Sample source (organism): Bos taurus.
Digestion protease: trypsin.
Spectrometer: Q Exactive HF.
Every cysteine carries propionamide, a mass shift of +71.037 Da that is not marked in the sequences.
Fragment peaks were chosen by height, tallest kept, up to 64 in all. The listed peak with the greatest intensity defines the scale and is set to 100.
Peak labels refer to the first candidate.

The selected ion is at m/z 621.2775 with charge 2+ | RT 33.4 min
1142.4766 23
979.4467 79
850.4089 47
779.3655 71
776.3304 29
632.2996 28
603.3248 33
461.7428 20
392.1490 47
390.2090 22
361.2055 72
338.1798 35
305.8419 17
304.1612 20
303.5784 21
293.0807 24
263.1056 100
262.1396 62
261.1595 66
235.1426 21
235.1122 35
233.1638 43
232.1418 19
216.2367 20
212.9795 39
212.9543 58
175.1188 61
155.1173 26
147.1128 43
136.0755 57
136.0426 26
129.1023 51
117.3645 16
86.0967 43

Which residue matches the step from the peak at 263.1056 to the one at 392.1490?
Difference 129.0434, in line with glutamate (E) (residue mass 129.0426).

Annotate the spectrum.
y1: 175.1188
a2: 235.1122
b2: 263.1056
y2: 304.1612
b3: 392.1490
y5: 632.2996
y6: 779.3655
y7: 850.4089
y8: 979.4467
y9: 1142.4766

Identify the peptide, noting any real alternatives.
VM[+31.9898]EAFEQAER (90%)

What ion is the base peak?
Peak m/z 263.1056 -> b2: the first 2 residues (VM), charge 1+.

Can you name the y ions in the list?
y1, y2, y5, y6, y7, y8 and y9.

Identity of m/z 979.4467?
m/z 979.4467 is due to y8, that is, the last 8 residues (EAFEQAER), charge 1+.